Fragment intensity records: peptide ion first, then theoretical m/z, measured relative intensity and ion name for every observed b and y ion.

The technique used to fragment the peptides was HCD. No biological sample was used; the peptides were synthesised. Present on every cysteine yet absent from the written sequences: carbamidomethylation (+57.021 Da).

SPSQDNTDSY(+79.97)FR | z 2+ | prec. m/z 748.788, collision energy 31
175.1190	16	y1
185.0921	57	b2
272.1241	19	b3
322.1874	14	y2
400.1827	14	b4
515.2096	22	b5
565.2170	16	y3
613.2297	6	y9++
629.2526	7	b6
652.2491	73	y4
656.7457	7	y10++
705.2721	66	y11++
730.3002	5	b7
767.2760	59	y5
845.3271	5	b8
868.3237	57	y6
982.3666	69	y7
1097.3936	100	y8
1225.4521	3	y9
1312.4841	57	y10
1322.4573	3	b11

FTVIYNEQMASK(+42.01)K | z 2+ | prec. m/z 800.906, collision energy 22
147.1128	8	y1
249.1234	12	b2
317.2183	9	y2
348.1918	27	b3
404.2504	25	y3
461.2758	26	b4
475.2875	15	y4
570.7713	5	y9++
606.3279	16	y5
624.3392	6	b5
627.3134	11	y10++
676.8476	20	y11++
727.3714	2	y12++
734.3865	14	y6
738.3821	4	b6
863.4291	17	y7
867.4247	1	b7
977.4720	45	y8
995.4833	3	b8
1126.5238	4	b9
1140.5354	100	y9
1197.5609	5	b10
1253.6195	46	y10
1352.6879	12	y11

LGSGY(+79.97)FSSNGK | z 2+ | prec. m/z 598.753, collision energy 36
147.1128	14	y1
171.1128	50	b2
204.1343	35	y2
258.1448	9	b3
315.1663	1	b4
318.1772	35	y3
405.2092	45	y4
470.1840	18	y8++
492.2412	77	y5
513.7001	15	y9++
558.1960	4	b5
639.3097	100	y6
882.3394	33	y7
939.3608	40	y8
1026.3928	20	y9
1083.4143	45	y10

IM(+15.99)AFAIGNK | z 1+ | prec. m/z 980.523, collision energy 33
147.1128	9	y1
261.1267	59	b2
261.1557	22	y2
318.1772	88	y3
332.1638	78	b3
431.2613	100	y4
479.2323	37	b4
502.2984	79	y5
550.2694	69	b5
649.3668	37	y6
663.3535	13	b6
720.4039	40	y7
867.4393	7	y8

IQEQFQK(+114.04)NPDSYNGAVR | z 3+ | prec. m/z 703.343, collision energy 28
175.1190	19	y1
242.1499	100	b2
274.1874	6	y2
345.2245	6	y3
371.1925	34	b3
402.2459	67	y4
489.7356	33	y9++
499.2511	27	b4
508.7616	6	b7++
516.2889	15	y5
546.7571	5	y10++
565.7831	9	b8++
646.3195	26	b5
667.8260	9	y11++
679.3522	21	y6
731.8553	6	y12++
766.3842	41	y7
774.3781	21	b6
796.8706	8	b12++
805.3895	11	y13++
881.4112	19	y8
882.4028	43	b14++
933.9401	13	y15++
978.4639	99	y9
1016.5160	19	b7
1092.5068	24	y10
1130.5588	19	b8
1334.6448	7	y11

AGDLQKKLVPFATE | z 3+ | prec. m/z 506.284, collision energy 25
129.0659	4	b2
148.0604	98	y1
244.0928	20	b3
249.1081	74	y2
320.1452	2	y3
357.1768	9	b4
371.2163	2	b7++
427.7584	3	b8++
467.2137	2	y4
477.2926	24	b9++
485.2354	7	b5
525.8190	5	b10++
564.2664	6	y5
599.3531	32	b11++
634.8717	100	b12++
637.3793	1	y11++
685.3956	51	b13++
723.4036	3	y13++
741.4254	2	b7
854.5094	2	b8
953.5778	9	b9